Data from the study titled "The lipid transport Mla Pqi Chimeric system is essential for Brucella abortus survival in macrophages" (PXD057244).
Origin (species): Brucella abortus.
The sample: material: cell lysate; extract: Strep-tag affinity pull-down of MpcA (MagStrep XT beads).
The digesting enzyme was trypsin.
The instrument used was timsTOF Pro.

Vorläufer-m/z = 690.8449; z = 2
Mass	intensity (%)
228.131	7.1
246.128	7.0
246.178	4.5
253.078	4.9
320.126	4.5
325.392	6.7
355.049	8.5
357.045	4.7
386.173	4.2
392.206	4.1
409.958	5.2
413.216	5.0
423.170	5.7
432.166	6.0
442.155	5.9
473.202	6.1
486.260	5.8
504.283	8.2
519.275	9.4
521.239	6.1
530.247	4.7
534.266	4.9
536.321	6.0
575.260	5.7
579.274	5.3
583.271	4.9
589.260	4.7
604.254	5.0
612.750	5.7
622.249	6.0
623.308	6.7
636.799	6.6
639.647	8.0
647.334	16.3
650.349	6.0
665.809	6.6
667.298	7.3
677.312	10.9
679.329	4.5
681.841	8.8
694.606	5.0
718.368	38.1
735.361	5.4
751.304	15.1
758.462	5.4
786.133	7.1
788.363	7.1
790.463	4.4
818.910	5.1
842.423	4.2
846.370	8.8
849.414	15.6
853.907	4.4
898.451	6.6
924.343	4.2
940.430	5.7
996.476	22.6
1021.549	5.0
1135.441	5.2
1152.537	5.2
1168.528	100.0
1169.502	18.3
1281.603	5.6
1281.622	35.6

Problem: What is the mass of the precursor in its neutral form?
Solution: Using (m/z − 1.00728) × 2, the mass is 1379.675 Da.

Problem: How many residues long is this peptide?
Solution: 13 amino acid residues.

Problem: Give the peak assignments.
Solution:
mz,ion
246.178,y2
320.126,internal-DGF
519.275,y5
647.334,y6
681.841,precursor-H2O 2+
718.368,y7
849.414,y8
996.476,y9
1168.528,y11
1281.622,y12

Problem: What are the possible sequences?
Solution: VIDGFMAQTGDVK
Probability correct: 0.99
Runners-up: none

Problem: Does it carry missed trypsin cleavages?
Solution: No.